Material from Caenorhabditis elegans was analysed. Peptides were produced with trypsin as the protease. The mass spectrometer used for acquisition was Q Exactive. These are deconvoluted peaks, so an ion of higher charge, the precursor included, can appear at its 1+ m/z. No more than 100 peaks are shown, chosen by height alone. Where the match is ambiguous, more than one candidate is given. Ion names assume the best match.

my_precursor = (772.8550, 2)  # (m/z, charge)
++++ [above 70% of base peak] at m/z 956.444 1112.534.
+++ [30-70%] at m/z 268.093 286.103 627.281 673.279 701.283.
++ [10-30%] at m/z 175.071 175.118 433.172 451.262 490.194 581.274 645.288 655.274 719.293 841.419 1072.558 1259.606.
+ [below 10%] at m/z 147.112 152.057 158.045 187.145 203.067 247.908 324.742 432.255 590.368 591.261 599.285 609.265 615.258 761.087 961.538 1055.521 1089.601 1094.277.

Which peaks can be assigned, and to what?
158.045: b1+; 175.118: y1+; 268.093: b2-H2O+; 286.103: b2+; 433.172: b3+; 451.262: y3+; 490.194: b4+; 841.419: y6+; 956.444: y7+; 1055.521: y8+; 1112.534: y9+; 1259.606: y10+

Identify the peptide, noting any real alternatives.
(fo)-EQFGVDNFEYLR (90%)